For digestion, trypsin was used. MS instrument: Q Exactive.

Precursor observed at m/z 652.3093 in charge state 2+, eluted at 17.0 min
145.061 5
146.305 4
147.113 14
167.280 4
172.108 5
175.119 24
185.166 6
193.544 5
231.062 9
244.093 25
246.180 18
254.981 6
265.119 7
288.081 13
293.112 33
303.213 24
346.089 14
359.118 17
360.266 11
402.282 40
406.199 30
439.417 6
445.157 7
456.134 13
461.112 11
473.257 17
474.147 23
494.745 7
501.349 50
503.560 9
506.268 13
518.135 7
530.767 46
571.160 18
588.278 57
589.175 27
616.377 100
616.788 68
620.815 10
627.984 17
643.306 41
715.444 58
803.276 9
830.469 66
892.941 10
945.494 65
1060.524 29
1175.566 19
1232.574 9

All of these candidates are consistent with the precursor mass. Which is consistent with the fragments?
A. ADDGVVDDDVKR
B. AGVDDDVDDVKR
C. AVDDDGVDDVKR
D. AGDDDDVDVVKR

Choice D, AGDDDDVDVVKR.

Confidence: high, 99%
Peaks accounted for:
175.12: y1
231.06: int(DD)
244.09: b3
288.08: int(GDD)
303.21: y2
346.09: int(DDD)
359.12: b4
402.28: y3
445.16: int(DDDV)
456.13: b5-H2O
461.11: int(DDDD)
473.26: y8++
474.15: b5
501.35: y4
530.77: y9++
571.16: b6-H2O
588.28: y10++
589.18: b6
616.38: y5
616.79: y11++
643.31: precursor-H2O++
715.44: y6
803.28: b8
830.47: y7
945.49: y8
1060.52: y9
1175.57: y10
1232.57: y11